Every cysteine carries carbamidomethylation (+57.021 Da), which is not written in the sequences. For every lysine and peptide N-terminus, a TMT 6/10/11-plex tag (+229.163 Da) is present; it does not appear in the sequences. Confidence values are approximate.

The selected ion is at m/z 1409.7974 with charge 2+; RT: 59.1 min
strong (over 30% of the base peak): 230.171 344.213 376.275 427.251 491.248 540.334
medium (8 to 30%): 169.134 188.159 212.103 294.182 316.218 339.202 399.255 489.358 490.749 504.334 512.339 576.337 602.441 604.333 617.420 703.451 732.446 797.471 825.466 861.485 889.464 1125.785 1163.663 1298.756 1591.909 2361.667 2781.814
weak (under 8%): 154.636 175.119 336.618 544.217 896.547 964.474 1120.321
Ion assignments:
- int PN, 212.103
- tag ion, 230.171
- int PPV, 294.182
- a1, 316.218
- int PLQ, 339.202
- b1, 344.213
- y1, 376.275
- b2-CH4SO, 427.251
- b2, 491.248
- y2, 504.334
- b3-CH4SO, 540.334
- a3, 576.337
- b3, 604.333
- y3, 617.420
- y4, 732.446
- b6-CH4SO, 825.466
- y5, 861.485
- b6, 889.464
- b9-CH4SO, 1163.663
- y9, 1298.756
- y12, 1591.909
Top hit: NM[+15.9949]LPSTPLQPPVPNLLEDIQK
Probability: 0.99
Matched intensity: 76%
Source protein: Protein transport protein Sec24A (Sec24a, Q3U2P1)
Position in protein: 355-375
Organism: Mus musculus
Order not fixed by the main ion series: P4-T6, P7-Q9, P10-V12, P13-L16

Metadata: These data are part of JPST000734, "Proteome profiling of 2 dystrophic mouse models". The sample derives from Mus musculus. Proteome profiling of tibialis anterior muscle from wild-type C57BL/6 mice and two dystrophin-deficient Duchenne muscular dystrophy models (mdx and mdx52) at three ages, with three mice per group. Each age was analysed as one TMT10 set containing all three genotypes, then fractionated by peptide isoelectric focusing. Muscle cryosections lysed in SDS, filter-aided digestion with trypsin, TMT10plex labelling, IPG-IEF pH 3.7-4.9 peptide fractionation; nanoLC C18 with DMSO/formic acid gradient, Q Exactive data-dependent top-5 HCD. Conditions of this sample: strain: C57BL/6 background; material: tibialis anterior muscle; health: mixed: healthy and Duchenne muscular dystrophy models; time: 16 weeks of age; multiplexed genotypes: wild type, mdx, mdx52 (3 mice each); fraction: IEF fraction 48. Digest: trypsin. MS/MS on Q Exactive, fragmentation by HCD.